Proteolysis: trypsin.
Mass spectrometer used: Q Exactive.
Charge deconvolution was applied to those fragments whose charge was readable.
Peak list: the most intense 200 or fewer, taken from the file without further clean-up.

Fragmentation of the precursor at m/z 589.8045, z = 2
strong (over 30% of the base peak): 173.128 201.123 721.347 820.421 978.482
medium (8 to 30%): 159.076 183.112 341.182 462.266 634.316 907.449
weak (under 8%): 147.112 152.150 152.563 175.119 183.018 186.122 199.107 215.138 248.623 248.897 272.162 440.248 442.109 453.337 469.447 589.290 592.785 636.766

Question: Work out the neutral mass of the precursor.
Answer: 1177.594 Da, the result of (m/z minus 1.00728) times 2.

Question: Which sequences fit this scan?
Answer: SLASVSGDSLSR (prob. 99%)

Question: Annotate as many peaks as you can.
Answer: 159.076 [internal AS], 173.128 [a2], 175.119 [y1], 183.112 [b2-H2O], 201.123 [b2], 272.162 [b3], 341.182 [b4-H2O], 440.248 [b5-H2O], 462.266 [y4], 634.316 [y6], 721.347 [y7], 820.421 [y8], 907.449 [y9], 978.482 [y10]

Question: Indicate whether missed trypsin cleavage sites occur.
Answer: Zero.

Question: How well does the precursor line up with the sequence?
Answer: Using the theoretical m/z of 589.8042, one obtains an error of +0.5 ppm.

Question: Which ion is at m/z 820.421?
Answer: Peak m/z 820.421 -> y8: the last 8 residues (VSGDSLSR), charge 1+.

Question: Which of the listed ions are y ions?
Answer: y1, y4, y6, y7, y8, y9 and y10.